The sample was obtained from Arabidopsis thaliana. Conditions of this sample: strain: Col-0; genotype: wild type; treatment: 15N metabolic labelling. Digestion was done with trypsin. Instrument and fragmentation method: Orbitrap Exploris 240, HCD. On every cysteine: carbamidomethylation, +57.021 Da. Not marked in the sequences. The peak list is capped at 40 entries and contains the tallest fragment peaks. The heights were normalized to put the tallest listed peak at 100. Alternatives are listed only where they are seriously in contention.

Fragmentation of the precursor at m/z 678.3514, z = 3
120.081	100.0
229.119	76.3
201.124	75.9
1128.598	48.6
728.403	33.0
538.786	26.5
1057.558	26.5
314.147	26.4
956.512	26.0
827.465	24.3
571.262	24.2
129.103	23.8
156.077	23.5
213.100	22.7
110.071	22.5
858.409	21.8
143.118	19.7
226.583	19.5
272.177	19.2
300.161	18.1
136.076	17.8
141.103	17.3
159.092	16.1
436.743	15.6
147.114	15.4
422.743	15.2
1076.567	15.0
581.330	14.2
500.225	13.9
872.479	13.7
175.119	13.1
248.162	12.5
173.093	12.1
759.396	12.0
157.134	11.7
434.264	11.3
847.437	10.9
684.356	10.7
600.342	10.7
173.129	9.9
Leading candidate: LNHHLSGLFGVSSLAWTGH, probability 0.99
Formula: C93H137N27O25; Mass error: +2.2 ppm; Backbone bonds with an ion: 10 of 18; Observed mass: 2032.032 Da; Cleavage: one end was not made by the enzyme; Stretches of unproven order: L1-G7, F9-G10
Interpreted peaks: imm(F) = 120.081, b10++ = 538.786, y3 = 314.147, y5 = 571.262, y1 = 156.077, y2 = 213.100, imm(H) = 110.071, y8 = 858.409, imm(W) = 159.092, b8++ = 436.743, b10 = 1076.567, y4 = 500.225, b8 = 872.479, b7 = 759.396, y6 = 684.356